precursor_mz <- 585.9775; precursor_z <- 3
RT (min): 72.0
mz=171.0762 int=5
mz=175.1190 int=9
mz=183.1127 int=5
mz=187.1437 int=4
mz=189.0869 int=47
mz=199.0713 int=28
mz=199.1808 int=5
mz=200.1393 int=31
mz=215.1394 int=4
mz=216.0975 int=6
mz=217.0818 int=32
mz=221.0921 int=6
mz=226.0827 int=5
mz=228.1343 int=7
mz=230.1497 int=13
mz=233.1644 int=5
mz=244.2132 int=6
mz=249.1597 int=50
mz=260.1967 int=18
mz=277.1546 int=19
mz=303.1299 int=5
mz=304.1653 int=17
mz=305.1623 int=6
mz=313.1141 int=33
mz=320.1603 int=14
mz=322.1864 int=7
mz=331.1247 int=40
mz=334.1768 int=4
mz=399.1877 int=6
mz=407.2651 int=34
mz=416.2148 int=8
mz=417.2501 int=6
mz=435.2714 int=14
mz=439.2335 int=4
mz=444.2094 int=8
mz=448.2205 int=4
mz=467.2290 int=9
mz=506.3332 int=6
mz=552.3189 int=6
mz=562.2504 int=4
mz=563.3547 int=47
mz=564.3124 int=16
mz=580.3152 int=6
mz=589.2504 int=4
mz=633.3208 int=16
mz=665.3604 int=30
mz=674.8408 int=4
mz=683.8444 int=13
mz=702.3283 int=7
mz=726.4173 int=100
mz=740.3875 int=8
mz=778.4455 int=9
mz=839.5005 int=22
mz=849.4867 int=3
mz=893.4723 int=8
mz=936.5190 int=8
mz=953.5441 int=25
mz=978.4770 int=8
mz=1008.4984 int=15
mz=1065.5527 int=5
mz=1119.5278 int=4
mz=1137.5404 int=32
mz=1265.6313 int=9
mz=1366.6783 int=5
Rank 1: YLITKEDDLTEIFR [high]
Chemical formula: C80H126N18O26
Calculated mass: 1754.9091 Da
Explained intensity: 30%
Bond coverage: 12 of 13
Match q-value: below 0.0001
Source protein: 4-alpha-glucanotransferase (EHI_148560, C4LT26)
Position in protein: 53-66
Observed mass: 1754.911 Da
Stretches of unproven order: Y1-L2
Annotated peaks: 249.1597 is a2, 1137.5404 is y9, 665.3604 is y5, 277.1546 is b2, 564.3124 is y4, 633.3208 is y10(2+), 1008.4984 is y8, 435.2714 is y3, 683.8444 is y11(2+), 175.1190 is y1, 778.4455 is y6, 1265.6313 is y10, 978.4770 is b8, 740.3875 is y12(2+), 893.4723 is y7, 322.1864 is y2, 305.1623 is y2-17, 1366.6783 is y11, 1119.5278 is y9-18, 674.8408 is y11-18(2+)
Looks chimeric with: DTNIYGVFLK, 2+, precursor 585.31. Ions: 217.0818 is b2, 260.1967 is y2, 331.1247 is b3, 407.2651 is y3, 444.2094 is b4, 506.3332 is y4, 563.3547 is y5, 726.4173 is y6, 839.5005 is y7, 953.5441 is y8

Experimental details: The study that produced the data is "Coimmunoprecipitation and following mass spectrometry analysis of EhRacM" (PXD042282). The origin of the sample is Entamoeba histolytica HM-1:IMSS. Conditions of this sample: strain: HM-1:IMSS; material: trophozoites; genotype: empty vector (pEhEx-HA mock); treatment: DSP crosslinking; medium: BIS medium; extract: anti-HA co-immunoprecipitation eluate. Digestion: trypsin. MS used: Orbitrap Fusion Lumos.